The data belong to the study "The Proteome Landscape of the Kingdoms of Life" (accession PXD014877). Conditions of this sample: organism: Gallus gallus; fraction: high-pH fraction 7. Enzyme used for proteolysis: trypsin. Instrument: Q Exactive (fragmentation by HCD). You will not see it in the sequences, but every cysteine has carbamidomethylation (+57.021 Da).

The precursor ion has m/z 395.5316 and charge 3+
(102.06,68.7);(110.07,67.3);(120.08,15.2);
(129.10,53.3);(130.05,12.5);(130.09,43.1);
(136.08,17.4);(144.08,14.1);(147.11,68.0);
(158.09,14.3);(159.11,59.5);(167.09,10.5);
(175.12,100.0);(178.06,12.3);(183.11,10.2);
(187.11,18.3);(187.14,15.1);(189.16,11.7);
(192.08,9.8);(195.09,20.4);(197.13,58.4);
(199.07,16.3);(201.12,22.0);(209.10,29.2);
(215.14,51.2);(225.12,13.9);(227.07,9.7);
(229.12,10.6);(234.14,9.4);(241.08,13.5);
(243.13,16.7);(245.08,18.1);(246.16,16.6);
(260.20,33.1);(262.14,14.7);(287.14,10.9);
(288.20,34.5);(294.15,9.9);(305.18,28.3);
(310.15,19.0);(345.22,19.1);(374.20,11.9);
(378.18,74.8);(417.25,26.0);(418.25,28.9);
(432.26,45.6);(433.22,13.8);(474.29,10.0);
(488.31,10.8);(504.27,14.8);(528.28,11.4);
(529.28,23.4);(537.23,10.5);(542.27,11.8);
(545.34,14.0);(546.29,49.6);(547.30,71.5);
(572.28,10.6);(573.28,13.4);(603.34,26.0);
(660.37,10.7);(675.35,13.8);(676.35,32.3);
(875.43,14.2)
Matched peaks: {"y1 +K": 147.11, "y2 +L": 260.20, "y4 +DE": 504.27, "y7 +LEE": 875.43, "y9^2+ +AH": 542.27, "b3 +TAH": 310.15, "y1-18": 129.10, "y1-17": 130.09, "imm. E": 102.06, "imm. H": 110.07}
Best candidate: TAHLEEDELK, confident, 99%
Mods: none
Molecular formula: C50H81N13O20
Monoisotopic mass: 1183.5721 Da
Precursor error: +0.7 ppm
Matched intensity: 24%
Bonds covered: 5 of 9
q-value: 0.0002
Organism: Gallus gallus
Observed mass: 1183.573 Da
Termini: one end was not made by the enzyme
Order taken from the database: A2-H3, L4-E6, D7-E8